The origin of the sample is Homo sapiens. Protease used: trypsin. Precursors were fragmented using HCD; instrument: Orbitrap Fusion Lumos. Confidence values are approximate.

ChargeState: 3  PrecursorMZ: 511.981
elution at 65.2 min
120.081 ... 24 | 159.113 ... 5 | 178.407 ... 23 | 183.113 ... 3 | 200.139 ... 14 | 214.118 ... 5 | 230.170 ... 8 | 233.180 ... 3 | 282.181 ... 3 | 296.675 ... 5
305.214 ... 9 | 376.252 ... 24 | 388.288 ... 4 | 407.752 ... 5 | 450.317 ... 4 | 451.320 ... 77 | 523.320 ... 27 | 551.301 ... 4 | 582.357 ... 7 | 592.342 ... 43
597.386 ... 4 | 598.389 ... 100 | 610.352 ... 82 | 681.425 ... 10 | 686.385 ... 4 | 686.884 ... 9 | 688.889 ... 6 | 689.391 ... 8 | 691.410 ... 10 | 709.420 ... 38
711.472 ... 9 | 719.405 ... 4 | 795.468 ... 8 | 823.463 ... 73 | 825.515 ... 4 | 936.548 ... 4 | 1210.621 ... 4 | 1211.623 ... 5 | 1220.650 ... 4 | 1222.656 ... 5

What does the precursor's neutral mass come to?
That works out to 1532.921 Da: (m/z − 1.00728) × 3.

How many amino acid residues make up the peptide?
Length: 8 residues.

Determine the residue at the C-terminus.
That is lysine (K).

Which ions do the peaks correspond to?
- 120.081: imm(F)
- 214.118: internal VN
- 305.214: whole tag
- 376.252: b1+
- 451.320: y1+
- 523.320: b2+
- 582.357: a3+
- 592.342: b3-H2O+
- 598.389: y2+
- 610.352: b3+
- 681.425: a4+
- 691.410: b4-H2O+
- 709.420: b4+
- 711.472: y3+
- 795.468: a5+
- 823.463: b5+
- 825.515: y4+
- 936.548: b6+

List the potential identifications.
[TMTpro]-AFSVNIFK[TMTpro]
ID confidence: very strong
Close rivals: none found

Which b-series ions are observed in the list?
b1, b2, b3, b4, b5 and b6.